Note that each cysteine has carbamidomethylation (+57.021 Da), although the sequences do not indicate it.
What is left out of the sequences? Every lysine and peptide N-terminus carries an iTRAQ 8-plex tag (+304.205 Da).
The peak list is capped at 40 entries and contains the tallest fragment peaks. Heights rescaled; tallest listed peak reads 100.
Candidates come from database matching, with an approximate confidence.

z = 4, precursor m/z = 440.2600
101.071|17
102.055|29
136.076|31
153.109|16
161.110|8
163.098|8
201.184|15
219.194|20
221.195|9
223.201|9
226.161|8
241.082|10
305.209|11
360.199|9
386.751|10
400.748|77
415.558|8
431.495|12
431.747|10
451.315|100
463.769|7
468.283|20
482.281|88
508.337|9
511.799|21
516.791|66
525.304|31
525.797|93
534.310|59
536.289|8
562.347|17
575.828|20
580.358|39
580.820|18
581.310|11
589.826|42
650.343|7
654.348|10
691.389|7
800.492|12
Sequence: RPLEYSQEK - 0.90
Mass error: +10.0 ppm; Intensity explained: 67%; From protein: CRAL-TRIO domain-containing protein (PTTT1_LOCUS11719, A0A8J9X0J1); Position in protein: 74-82; Species: Phaeodactylum tricornutum; Neutral mass: 1757.011 Da
Ions assigned: 101.071 (immonium Q); 102.055 (immonium E); 136.076 (immonium Y); 226.161 (y_1^2); 400.748 (b_4^2); 451.315 (y_1); 482.281 (b_5^2); 516.791 (b_6-H2O^2); 525.797 (b_6^2); 562.347 (y_2-H2O); 580.358 (y_2); 580.820 (b_7-H2O^2); 581.310 (b_7-NH3^2); 589.826 (b_7^2); 654.348 (b_8^2); 691.389 (y_3-NH3); 800.492 (b_4)

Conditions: Material from Phaeodactylum tricornutum was analysed. Experimental condition: material: cells. Digested with trypsin. For these measurements the instrument was LTQ Orbitrap Velos.